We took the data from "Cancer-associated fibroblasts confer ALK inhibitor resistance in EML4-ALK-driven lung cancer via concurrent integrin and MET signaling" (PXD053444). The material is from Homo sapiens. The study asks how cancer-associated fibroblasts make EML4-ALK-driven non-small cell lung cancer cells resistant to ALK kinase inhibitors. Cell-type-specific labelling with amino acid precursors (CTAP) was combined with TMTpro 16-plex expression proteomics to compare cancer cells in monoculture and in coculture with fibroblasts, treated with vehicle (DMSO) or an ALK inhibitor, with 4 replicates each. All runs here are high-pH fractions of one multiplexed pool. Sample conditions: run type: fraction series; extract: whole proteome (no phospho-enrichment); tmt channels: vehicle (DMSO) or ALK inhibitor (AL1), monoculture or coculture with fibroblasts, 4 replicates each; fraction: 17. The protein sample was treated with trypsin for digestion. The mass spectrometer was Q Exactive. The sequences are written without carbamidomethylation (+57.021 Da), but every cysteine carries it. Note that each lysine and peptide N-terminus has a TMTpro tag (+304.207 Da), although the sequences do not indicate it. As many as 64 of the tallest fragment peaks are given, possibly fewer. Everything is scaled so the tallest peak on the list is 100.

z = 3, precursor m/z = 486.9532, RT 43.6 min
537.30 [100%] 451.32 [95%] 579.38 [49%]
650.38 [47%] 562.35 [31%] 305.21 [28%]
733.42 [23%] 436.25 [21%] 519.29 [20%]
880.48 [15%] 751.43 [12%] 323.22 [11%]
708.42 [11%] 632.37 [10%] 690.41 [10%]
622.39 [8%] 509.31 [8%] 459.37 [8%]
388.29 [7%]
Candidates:
#1 MTITEQK: 99%
Matched intensity: 95% | Cleavages seen: 6 of 6 | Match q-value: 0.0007 | Source protein: ATP-binding cassette sub-family D member 3 (ABCD3, P28288) | Measured neutral mass: 1457.838 Da
Matched peaks: 451.32 = y1, 579.38 = y2, 708.42 = y3, 436.25 = b1, 537.30 = b2, 650.38 = b3, 751.43 = b4, 880.48 = b5, 562.35 = y2-17, 690.41 = y3-18, 519.29 = b2-18, 632.37 = b3-18, 733.42 = b4-18, 509.31 = a2, 622.39 = a3, 305.21 = whole tag